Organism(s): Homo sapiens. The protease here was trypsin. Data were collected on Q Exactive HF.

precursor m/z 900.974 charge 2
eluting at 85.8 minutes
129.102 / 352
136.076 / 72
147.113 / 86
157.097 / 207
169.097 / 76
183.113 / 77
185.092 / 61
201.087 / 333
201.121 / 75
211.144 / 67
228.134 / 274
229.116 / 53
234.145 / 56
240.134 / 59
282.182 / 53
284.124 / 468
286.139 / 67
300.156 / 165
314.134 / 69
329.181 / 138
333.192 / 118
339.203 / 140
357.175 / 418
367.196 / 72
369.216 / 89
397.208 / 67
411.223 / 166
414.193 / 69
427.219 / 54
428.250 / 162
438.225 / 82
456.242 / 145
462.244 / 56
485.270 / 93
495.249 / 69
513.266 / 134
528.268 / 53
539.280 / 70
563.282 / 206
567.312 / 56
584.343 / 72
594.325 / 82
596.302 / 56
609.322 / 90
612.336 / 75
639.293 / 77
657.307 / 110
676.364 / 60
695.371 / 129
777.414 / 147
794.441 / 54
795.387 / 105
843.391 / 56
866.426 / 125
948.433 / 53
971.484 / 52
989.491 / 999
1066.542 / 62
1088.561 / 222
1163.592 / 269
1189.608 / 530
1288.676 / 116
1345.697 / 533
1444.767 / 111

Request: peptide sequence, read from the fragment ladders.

The precursor ion (m/z 900.974, charge 2+) has a neutral mass of 1799.933 Da.

y ions: C-terminus first, starting mass water plus a proton (19.018):
y1 147.113: +128.095 = K
y2 333.192: +186.079 = W
y4 563.282: +230.090 = perhaps E + T, or M + V (order unknown)
y5 676.364: +113.082 = L/I
y6 777.414: +101.050 = T
y8 989.491: +212.077 = perhaps D + P (order unknown)
y9 1088.561: +99.070 = V
y10 1189.608: +101.047 = T
y11 1288.676: +99.068 = V
y12 1345.697: +57.021 = G
y13 1444.767: +99.070 = V
Last y ion to whole peptide (MH+): 356.17 = a stretch of undetermined residues

b series read N-terminus first; origin at a proton (1.007):
b 157.097: +156.090 = perhaps R, or G + V (order unknown)
b 228.134: +71.037 = A
b 357.175: +129.041 = E
b 456.242: +99.067 = V
b 513.266: +57.024 = G
b 612.336: +99.070 = V

From these steps alone: (156.090 Da)AEVGVTV(212.077 Da)TL(230.090 Da)WK. Mass does not tell L from I, so L stands for either.

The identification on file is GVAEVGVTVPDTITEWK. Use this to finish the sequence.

The gap of 156.090 is GV, calculated 156.090.
The gap of 212.077 is PD, calculated 212.080.
The gap of 230.090 is TE, calculated 230.090.
Peptide mass: 1799.931 Da (calculated).

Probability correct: 0.99
Fragment matches: 129.102 (a2+), 147.113 (y1+), 157.097 (b2+), 183.113 (internal-VT-H2O), 201.087 (internal-AE), 201.121 (internal-VT), 228.134 (b3+), 229.116 (internal-EV), 286.139 (internal-EVG), 300.156 (internal-VAE), 314.134 (internal-PDT), 329.181 (a4+), 333.192 (y2+), 357.175 (b4+), 427.219 (internal-PDTI), 428.250 (a5+), 456.242 (b5+), 485.270 (a6+), 495.249 (y8++), 513.266 (b6+), 528.268 (internal-PDTIT), 563.282 (y4+), 584.343 (a7+), 594.325 (b7-H2O+), 612.336 (b7+), 657.307 (internal-PDTITE), 676.364 (y5+), 695.371 (b8-H2O+), 777.414 (y6+), 794.441 (b9-H2O+), 971.484 (y8-H2O+), 989.491 (y8+), 1088.561 (y9+), 1189.608 (y10+), 1288.676 (y11+), 1345.697 (y12+), 1444.767 (y13+)